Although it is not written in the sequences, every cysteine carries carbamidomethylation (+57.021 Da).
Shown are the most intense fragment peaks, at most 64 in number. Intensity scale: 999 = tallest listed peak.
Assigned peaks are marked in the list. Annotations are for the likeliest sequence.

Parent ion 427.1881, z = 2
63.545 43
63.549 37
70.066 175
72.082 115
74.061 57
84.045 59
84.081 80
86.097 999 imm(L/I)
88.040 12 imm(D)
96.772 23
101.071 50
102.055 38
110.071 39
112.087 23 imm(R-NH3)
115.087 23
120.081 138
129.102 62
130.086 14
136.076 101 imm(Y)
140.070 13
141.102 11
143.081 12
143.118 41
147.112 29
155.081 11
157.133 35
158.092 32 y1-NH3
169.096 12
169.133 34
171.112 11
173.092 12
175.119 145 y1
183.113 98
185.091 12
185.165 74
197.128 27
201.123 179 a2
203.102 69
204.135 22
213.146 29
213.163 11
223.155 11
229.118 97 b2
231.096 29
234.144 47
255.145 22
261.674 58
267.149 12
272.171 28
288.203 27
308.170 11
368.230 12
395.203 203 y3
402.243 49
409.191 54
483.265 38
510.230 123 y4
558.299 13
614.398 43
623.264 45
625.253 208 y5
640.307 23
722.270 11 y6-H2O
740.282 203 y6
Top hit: LDDDGYR (confident, 99%)
Modifications: none; Chemical formula: C35H52N10O15; Precursor mass error: +0.3 ppm; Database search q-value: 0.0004; Measured neutral mass: 852.362 Da; Stretches of unproven order: G5-Y6

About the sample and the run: Experimental condition: organism: Synechococcus; treatment: cyanophage infection. The proteins were cleaved with trypsin. Data were collected with HCD fragmentation on Q Exactive.